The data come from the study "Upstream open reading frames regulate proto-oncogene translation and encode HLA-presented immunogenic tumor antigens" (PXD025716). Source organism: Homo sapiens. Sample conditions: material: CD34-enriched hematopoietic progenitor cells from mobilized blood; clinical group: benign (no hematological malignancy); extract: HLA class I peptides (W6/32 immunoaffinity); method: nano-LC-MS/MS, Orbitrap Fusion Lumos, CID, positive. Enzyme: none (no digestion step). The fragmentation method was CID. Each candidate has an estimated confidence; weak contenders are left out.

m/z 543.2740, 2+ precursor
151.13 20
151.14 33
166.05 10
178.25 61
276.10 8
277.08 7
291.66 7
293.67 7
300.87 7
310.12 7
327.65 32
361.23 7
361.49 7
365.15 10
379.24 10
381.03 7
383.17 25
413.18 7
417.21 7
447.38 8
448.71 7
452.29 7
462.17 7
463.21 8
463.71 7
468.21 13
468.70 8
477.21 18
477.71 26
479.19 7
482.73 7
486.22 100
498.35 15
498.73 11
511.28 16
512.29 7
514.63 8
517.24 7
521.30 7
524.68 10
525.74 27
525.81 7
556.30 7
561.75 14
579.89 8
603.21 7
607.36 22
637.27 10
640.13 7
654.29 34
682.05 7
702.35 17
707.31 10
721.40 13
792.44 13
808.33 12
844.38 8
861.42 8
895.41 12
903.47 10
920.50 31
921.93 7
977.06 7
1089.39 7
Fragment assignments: 166.05 [y1] | 365.15 [y3] | 479.19 [y4] | 707.31 [y6] | 844.38 [y7] | 379.24 [b3] | 607.36 [b5] | 721.40 [b6] | 792.44 [b7] | 920.50 [b8] | 276.10 [y2-H2O] | 277.08 [y2-NH3] | 462.17 [y4-NH3] | 361.23 [b3-H2O] | 903.47 [b8-NH3] | 511.28 [prec-CH4SO(2+)]
Putative peptide: KLHDINAQM(+15.99) - 0.99
PTMs: oxidation on M9
Theoretical neutral mass: 1084.5335 Da
Precursor error: -0.1 ppm
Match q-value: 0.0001
Source protein: AP-2 complex subunit beta (AP2B1, P63010)
Precursor neutral mass: 1084.533 Da
Order taken from the database: K1-L2, D4-I5